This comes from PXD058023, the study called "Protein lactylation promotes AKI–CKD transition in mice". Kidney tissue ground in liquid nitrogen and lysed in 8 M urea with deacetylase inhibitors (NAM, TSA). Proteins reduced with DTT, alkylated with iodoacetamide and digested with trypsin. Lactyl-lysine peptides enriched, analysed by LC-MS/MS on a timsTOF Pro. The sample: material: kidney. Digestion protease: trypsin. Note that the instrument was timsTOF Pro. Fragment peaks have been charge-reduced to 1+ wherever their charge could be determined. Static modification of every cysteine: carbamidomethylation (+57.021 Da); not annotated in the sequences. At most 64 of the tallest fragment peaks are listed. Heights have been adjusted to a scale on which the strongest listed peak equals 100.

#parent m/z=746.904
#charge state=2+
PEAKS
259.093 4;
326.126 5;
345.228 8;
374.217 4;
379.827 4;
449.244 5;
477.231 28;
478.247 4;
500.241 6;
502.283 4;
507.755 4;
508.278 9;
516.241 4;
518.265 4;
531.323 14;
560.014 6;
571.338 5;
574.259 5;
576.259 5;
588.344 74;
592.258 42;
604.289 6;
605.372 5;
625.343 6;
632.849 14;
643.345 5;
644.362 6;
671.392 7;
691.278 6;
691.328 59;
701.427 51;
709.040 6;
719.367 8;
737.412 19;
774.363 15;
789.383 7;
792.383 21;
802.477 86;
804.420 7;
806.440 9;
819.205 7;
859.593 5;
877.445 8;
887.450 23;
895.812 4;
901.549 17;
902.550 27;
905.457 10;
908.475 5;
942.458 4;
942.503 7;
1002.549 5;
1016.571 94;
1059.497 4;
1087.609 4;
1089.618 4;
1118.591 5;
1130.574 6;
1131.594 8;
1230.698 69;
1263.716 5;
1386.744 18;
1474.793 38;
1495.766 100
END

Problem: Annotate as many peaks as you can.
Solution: 345.228 (y3 +LGR), 531.323 (y5 +SV), 588.344 (y6 +G), 701.427 (y7 +L), 802.477 (y8 +T), 901.549 (y9 +V), 1016.571 (y10 +D), 1230.698 (y11 +K[hydroxyisobutyryl]), 477.231 (b3 +DFK[hydroxyisobutyryl]), 592.258 (b4 +D), 691.328 (b5 +V), 792.383 (b6 +T), 905.457 (b7 +L), 774.363 (b6-H2O), 887.450 (b7-H2O), 1130.574 (b10-H2O), 449.244 (a3)

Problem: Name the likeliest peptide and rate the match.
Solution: DFK[hydroxyisobutyryl]DVTLGSVLGR (90%)

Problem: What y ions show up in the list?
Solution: y3, y5, y6, y7, y8, y9, y10 and y11.

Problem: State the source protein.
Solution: Peroxisomal acyl-coenzyme A oxidase 1 (Acox1, Q9R0H0), residues 611 to 623 (shared; other genes: 1).

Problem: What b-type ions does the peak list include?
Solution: b3, b4, b5, b6 and b7.

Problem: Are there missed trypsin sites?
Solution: No.